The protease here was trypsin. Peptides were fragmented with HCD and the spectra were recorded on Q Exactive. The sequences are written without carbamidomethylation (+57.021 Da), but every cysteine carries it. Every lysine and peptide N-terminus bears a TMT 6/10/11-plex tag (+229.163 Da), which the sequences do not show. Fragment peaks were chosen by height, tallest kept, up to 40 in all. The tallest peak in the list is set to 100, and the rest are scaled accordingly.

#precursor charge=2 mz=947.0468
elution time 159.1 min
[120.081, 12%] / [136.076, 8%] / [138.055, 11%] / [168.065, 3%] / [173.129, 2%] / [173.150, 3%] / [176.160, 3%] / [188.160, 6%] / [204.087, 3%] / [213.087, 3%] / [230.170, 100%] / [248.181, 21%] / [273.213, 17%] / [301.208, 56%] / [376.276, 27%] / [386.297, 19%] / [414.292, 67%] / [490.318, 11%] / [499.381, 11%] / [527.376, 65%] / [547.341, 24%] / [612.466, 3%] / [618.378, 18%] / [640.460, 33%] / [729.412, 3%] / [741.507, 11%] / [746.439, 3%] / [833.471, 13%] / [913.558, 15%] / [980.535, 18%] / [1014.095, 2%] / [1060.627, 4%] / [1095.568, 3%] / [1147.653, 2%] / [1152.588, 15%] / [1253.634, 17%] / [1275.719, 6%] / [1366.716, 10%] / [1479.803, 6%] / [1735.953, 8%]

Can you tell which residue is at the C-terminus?
Lysine (K)

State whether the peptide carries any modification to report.
None.

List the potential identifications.
ALLLTGDFSQAGNK, very high, 99%

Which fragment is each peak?
120.081: F immonium | 230.170: intact tag | 273.213: a(1) | 301.208: b(1) | 376.276: y(1) | 386.297: a(2) | 414.292: b(2) | 490.318: y(2) | 499.381: a(3) | 527.376: b(3) | 547.341: y(3) | 612.466: a(4) | 618.378: y(4) | 640.460: b(4) | 729.412: y(5)-NH3 | 741.507: b(5) | 746.439: y(5) | 833.471: y(6) | 913.558: b(7) | 980.535: y(7) | 1060.627: b(8) | 1095.568: y(8) | 1147.653: b(9) | 1152.588: y(9) | 1253.634: y(10) | 1275.719: b(10) | 1366.716: y(11) | 1479.803: y(12)

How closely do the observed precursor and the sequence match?
Expected m/z 947.0459; deviation +0.9 ppm.

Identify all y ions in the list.
y1, y2, y3, y4, y5, y6, y7, y8, y9, y10, y11 and y12.

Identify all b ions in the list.
b1, b2, b3, b4, b5, b7, b8, b9 and b10.